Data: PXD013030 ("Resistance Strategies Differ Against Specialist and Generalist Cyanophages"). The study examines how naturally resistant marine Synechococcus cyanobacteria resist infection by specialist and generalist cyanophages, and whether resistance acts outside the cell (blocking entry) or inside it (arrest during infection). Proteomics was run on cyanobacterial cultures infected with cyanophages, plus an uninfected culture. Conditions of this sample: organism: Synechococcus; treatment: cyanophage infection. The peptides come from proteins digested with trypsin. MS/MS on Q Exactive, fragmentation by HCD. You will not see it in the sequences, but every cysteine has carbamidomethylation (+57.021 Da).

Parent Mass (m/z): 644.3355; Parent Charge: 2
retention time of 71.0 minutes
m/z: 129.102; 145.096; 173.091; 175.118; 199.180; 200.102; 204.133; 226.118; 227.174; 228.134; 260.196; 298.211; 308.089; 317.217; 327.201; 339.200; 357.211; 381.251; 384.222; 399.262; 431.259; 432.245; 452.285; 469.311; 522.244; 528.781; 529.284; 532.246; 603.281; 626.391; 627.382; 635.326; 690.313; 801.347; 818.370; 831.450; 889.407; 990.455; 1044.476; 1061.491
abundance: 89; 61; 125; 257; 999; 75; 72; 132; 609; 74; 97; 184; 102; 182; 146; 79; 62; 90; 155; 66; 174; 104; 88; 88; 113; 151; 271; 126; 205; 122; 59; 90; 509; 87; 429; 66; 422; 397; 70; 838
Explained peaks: int(AT-CO) (145.096), int(AT) (173.091), y1 (175.118), a2 (199.180), int(AQ) (200.102), b2 (227.174), b3 (298.211), int(IATA) (357.211), b4-H2O (381.251), b4 (399.262), b5-H2O (452.285), y10-H2O(2+) (522.244), y4 (532.246), y5 (603.281), p-H2O(2+) (635.326), y6 (690.313), y7-NH3 (801.347), y7 (818.370), y8 (889.407), y9 (990.455), y10 (1061.491)
Top candidate: LIATAQSANQDR 0.99
Elemental formula: C52H90N18O20; Calculated mass: 1286.6579 Da; Matched intensity: 72%; Backbone bonds with an ion: 8 of 11; Observed mass: 1286.656 Da; Stretches of unproven order: N9-D11